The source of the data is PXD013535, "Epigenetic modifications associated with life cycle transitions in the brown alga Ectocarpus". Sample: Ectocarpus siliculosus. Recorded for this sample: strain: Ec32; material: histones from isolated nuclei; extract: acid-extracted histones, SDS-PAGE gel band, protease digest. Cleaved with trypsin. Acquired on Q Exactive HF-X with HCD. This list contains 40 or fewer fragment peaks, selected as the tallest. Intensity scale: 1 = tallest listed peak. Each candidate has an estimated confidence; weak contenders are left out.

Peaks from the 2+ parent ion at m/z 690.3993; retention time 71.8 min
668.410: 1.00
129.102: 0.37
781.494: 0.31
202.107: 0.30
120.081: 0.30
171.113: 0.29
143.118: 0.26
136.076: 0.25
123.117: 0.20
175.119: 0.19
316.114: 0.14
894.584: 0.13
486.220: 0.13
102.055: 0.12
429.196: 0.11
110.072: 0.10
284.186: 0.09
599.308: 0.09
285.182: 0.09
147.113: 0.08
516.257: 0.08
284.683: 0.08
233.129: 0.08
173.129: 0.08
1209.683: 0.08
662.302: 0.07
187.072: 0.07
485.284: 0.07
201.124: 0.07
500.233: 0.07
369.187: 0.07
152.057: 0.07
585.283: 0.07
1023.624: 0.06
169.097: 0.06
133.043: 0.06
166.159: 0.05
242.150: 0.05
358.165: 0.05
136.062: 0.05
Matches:
* AVADEIIPPSVLR: 99%
Modified residues: none | Error: +1.5 ppm | Bond coverage: 7 of 12 | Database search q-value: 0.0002 | Protein match: MI domain-containing protein (Esi_0431_0004, D7G128) | Species: Ectocarpus siliculosus | Order not shown by the fragments: A1-V2, P8-L12
Explained peaks: 668.410 y6, 781.494 y7, 171.113 b2, 143.118 a2, 175.119 y1, 316.114 int(ADE), 894.584 y8, 486.220 b5, 102.055 imm E, 429.196 int(ADEI), 599.308 b6, 1209.683 y11, 187.072 int(AD), 1023.624 y9, 242.150 b3